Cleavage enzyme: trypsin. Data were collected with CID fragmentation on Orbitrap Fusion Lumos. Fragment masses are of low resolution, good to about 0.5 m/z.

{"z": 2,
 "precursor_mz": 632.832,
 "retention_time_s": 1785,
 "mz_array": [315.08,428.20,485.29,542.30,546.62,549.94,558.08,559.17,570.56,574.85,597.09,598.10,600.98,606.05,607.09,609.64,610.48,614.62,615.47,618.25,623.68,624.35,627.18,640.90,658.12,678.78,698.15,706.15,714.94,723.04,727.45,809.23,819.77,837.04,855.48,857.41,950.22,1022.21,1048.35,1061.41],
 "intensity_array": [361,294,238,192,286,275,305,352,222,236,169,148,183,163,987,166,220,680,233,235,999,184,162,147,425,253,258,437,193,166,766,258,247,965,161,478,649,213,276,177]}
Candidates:
1) SNIIMVGSTGTGK (prob. 0.99)
Modified residues: none
Backbone bonds with an ion: 6 of 12
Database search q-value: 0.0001
Measured neutral mass: 1263.649 Da
Residues whose order the peaks leave open: S1-I3, S8-T11, G12-K13
Explained peaks:
623.68,parent-H2O 2+
607.09,y7
837.04,y9
950.22,y10
706.15,y8
658.12,b6
315.08,b3
559.17,b5
428.20,b4
549.94,y6
698.15,b7-NH3
1061.41,b11